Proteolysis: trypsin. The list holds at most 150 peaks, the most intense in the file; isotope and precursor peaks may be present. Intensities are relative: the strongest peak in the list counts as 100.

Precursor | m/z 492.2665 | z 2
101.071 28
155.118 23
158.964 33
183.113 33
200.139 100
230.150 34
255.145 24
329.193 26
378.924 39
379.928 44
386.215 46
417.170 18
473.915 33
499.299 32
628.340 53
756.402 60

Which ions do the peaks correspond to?
329.193 y3 +GPR, 386.215 y4 +G, 499.299 y5 +I, 628.340 y6 +E, 756.402 y7 +Q, 255.145 y2-NH3, 200.139 a2, 101.071 Q immonium

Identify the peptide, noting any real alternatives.
NLQEIGGPR - very high, 99%

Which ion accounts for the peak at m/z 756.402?
m/z 756.402 corresponds to y7, i.e. the last 7 residues (QEIGGPR), charge 1+.